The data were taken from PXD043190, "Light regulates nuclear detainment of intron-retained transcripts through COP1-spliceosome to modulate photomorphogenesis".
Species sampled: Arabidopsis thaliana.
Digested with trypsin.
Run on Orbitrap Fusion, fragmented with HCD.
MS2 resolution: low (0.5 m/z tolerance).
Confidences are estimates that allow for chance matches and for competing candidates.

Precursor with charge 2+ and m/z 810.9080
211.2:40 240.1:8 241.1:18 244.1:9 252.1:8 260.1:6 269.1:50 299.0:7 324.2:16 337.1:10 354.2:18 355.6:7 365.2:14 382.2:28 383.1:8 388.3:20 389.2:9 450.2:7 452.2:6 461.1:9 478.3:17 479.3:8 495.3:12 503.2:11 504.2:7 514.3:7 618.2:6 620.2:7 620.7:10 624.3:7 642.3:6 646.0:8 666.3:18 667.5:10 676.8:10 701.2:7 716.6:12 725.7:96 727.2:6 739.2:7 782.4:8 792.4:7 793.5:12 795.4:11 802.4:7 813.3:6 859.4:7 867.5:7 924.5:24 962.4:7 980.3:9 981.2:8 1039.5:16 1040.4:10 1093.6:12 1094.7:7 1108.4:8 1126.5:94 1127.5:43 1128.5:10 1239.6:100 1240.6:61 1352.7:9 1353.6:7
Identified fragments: 260.1 is y2, 388.3 is y3, 503.2 is y4, 666.3 is y5, 795.4 is y6, 924.5 is y7, 1039.5 is y8, 1126.5 is y9, 1239.6 is y10, 1352.7 is y11, 676.8 is y11^2, 725.7 is y12^2, 782.4 is y13^2, 269.1 is b3, 382.2 is b4, 495.3 is b5, 1108.4 is y9-18, 252.1 is b3-17, 365.2 is b4-17, 478.3 is b5-17, 241.1 is a3, 354.2 is a4, 383.1 is b4 13C, 667.5 is y5 13C, 1040.4 is y8 13C, 1127.5 is y9 13C, 1240.6 is y10 13C, 1353.6 is y11 13C
Sequence: GNPILSDEEYDKLK
How sure: 0.99
Modifications: none
Elemental formula: C71H113N17O26
Calculated mass: 1619.8043 Da
Precursor error: -1.7 ppm